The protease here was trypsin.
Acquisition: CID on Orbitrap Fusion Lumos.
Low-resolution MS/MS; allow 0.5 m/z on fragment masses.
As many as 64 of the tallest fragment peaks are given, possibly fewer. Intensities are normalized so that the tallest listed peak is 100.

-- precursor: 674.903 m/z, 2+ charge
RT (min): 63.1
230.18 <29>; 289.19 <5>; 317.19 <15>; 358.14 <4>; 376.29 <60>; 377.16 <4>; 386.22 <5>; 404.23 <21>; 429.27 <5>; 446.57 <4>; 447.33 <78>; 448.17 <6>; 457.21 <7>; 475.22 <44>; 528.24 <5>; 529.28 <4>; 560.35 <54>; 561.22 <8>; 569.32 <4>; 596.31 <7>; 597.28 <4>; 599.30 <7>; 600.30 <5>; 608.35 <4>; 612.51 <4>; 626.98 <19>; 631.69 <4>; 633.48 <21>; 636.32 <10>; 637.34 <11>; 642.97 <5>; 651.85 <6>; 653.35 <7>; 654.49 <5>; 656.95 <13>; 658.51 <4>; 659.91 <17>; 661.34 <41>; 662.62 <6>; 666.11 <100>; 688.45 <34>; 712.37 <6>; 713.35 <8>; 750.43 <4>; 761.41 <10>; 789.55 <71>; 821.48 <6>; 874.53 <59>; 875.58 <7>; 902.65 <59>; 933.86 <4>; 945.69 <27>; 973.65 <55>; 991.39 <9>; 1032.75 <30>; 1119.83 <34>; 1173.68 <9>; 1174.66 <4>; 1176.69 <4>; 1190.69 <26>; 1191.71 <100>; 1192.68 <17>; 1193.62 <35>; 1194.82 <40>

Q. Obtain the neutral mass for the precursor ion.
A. Multiplying (m/z − 1.00728) by 2 gives a neutral mass of 1347.791 Da.

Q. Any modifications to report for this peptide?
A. Yes, this peptide carries a TMT 6/10/11-plex tag on the N-terminus and a TMT 6/10/11-plex tag on K8.

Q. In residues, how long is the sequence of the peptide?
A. Peptide length = 8 residues.

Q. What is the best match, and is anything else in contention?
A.
#1 [TMT6plex]-SSAWQLAK[TMT6plex], probability 99%

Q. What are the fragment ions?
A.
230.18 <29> [unknown]; 289.19 <5> [a1]; 317.19 <15> [b1]; 358.14 <4> [unknown]; 376.29 <60> [y1 or a2]; 377.16 <4> [unknown]; 386.22 <5> [b2-H2O]; 404.23 <21> [b2]; 429.27 <5> [y2-H2O]; 446.57 <4> [unknown]; 447.33 <78> [y2]; 448.17 <6> [y2+i]; 457.21 <7> [b3-H2O]; 475.22 <44> [b3]; 528.24 <5> [unknown]; 529.28 <4> [unknown]; 560.35 <54> [y3]; 561.22 <8> [y3+i]; 569.32 <4> [unknown]; 596.31 <7> [unknown]; 597.28 <4> [unknown]; 599.30 <7> [unknown]; 600.30 <5> [unknown]; 608.35 <4> [unknown]; 612.51 <4> [unknown]; 626.98 <19> [unknown]; 631.69 <4> [unknown]; 633.48 <21> [unknown]; 636.32 <10> [unknown]; 637.34 <11> [unknown]; 642.97 <5> [unknown]; 651.85 <6> [unknown]; 653.35 <7> [unknown]; 654.49 <5> [unknown]; 656.95 <13> [unknown]; 658.51 <4> [unknown]; 659.91 <17> [unknown]; 661.34 <41> [b4]; 662.62 <6> [unknown]; 666.11 <100> [prec-H2O^2]; 688.45 <34> [y4]; 712.37 <6> [unknown]; 713.35 <8> [unknown]; 750.43 <4> [unknown]; 761.41 <10> [a5]; 789.55 <71> [b5]; 821.48 <6> [unknown]; 874.53 <59> [y5]; 875.58 <7> [y5+i]; 902.65 <59> [unknown]; 933.86 <4> [unknown]; 945.69 <27> [y6]; 973.65 <55> [b7]; 991.39 <9> [unknown]; 1032.75 <30> [y7]; 1119.83 <34> [unknown]; 1173.68 <9> [unknown]; 1174.66 <4> [unknown]; 1176.69 <4> [unknown]; 1190.69 <26> [unknown]; 1191.71 <100> [unknown]; 1192.68 <17> [unknown]; 1193.62 <35> [unknown]; 1194.82 <40> [unknown]